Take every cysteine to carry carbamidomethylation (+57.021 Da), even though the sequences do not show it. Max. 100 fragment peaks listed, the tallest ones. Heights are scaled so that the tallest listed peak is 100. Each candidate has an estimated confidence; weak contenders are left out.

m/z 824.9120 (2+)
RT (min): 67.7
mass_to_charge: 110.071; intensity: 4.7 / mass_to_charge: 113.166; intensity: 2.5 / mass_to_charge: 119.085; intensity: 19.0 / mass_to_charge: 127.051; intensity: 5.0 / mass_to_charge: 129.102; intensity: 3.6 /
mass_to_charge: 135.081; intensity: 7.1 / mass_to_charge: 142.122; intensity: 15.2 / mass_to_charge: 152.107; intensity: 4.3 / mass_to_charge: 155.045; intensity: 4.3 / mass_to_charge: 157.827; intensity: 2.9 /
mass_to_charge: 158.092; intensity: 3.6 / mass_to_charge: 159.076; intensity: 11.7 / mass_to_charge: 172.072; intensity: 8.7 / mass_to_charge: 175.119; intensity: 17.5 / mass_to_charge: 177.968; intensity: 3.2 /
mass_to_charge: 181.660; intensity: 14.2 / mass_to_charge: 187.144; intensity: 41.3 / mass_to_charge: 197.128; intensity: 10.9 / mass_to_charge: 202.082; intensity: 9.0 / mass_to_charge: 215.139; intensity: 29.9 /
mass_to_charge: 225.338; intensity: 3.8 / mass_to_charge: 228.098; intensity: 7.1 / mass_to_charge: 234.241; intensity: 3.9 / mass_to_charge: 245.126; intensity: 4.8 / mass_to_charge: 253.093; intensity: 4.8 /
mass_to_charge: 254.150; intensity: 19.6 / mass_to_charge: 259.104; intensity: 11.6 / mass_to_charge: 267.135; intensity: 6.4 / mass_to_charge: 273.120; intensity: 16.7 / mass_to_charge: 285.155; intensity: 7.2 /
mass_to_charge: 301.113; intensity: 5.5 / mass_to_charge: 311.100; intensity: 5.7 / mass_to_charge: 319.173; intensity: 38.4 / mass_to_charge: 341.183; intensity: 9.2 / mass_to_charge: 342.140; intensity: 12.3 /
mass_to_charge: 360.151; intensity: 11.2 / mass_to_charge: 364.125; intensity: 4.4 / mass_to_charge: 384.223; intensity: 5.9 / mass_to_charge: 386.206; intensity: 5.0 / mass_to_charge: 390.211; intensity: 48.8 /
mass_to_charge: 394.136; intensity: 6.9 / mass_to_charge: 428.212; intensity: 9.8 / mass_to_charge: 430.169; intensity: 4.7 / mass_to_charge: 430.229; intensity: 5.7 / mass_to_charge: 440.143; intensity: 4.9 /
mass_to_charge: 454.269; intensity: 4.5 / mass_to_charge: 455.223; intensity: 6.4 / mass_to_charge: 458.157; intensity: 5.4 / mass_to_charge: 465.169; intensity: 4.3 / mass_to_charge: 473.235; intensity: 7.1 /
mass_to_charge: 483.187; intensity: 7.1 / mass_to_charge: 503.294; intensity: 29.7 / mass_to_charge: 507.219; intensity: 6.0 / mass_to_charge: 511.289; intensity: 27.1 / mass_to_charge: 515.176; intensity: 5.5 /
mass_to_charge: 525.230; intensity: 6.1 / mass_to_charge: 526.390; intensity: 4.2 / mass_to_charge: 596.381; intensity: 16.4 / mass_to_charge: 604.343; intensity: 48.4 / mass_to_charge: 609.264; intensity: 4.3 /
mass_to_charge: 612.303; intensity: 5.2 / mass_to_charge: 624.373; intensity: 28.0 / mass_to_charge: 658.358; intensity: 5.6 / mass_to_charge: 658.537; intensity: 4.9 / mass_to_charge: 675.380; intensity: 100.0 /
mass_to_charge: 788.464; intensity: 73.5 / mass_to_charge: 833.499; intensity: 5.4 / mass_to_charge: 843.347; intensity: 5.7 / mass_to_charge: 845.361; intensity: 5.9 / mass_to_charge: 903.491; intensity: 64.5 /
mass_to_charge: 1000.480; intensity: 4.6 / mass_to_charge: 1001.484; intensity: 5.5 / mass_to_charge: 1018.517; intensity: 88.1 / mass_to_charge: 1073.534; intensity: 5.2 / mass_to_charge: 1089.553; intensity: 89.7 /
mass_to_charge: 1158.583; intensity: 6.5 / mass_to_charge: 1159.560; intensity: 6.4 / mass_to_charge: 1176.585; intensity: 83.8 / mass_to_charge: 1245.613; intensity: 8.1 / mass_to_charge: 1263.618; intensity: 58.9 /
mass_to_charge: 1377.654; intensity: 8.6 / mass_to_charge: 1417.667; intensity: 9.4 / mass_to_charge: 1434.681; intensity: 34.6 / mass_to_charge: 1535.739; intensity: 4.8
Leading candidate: ITGNSSADDIATLAGSR
Confidence in the match: 99%
Modifications: none
Error: +1.9 ppm
Intensity explained: 75%
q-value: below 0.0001
Species: Mycobacterium tuberculosis
Precursor neutral mass: 1647.809 Da
Order not shown by the fragments: G15-S16
Marked peaks: 175.12 y1; 319.17 y3; 390.21 y4; 503.29 y5; 604.34 y6; 675.38 y7; 788.46 y8; 903.49 y9; 1018.52 y10; 1089.55 y11; 1176.59 y12; 1263.62 y13; 1377.65 y14; 1434.68 y15; 1535.74 y16; 215.14 b2; 386.21 b4; 473.24 b5; 158.09 y1-NH3; 245.13 y2-NH3; 658.36 y7-NH3; 1001.48 y10-NH3; 1158.58 y12-H2O; 1159.56 y12-NH3; 1245.61 y13-H2O; 1417.67 y15-NH3; 197.13 b2-H2O; 254.15 b3-H2O; 455.22 b5-H2O; 843.35 b9-H2O; 187.14 a2; 159.08 internal TG; 172.07 internal GN; 202.08 internal NS; 259.10 internal GNS; 273.12 internal TGN; 360.15 internal TGNS

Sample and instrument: The sample originates from Mycobacterium tuberculosis H37Rv. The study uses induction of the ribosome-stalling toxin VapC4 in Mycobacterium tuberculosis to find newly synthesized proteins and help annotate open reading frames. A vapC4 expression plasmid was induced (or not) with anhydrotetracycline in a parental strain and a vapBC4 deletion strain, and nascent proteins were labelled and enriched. Cleaved with trypsin. The instrument was Orbitrap Eclipse.